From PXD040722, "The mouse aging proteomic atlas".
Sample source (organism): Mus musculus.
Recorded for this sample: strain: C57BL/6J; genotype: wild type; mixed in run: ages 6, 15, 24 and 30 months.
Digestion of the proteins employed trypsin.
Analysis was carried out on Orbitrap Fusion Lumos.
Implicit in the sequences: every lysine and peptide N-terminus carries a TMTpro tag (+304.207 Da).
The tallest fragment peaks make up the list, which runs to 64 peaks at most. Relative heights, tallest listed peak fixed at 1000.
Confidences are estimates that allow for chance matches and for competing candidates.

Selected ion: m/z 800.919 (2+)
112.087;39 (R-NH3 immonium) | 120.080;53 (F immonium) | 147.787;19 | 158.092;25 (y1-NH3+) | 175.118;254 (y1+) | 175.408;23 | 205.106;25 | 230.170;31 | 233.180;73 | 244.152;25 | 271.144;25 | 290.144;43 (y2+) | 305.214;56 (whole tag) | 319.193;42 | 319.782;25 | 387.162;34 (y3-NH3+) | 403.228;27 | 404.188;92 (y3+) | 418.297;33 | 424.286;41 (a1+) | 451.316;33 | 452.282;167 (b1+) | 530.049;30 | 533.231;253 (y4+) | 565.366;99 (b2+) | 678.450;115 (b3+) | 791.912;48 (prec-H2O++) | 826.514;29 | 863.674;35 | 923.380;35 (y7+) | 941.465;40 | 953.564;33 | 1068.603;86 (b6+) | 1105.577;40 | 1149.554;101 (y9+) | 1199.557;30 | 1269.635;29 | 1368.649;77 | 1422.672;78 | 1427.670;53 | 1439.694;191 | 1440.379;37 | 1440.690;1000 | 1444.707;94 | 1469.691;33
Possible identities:
1. FLLFQDENDR | 99%
PTMs: only the fixed ones; Elemental formula: C66[13C]7H110N16[15N]2O22; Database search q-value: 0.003; Species: Mus musculus; Neutral mass: 1599.823 Da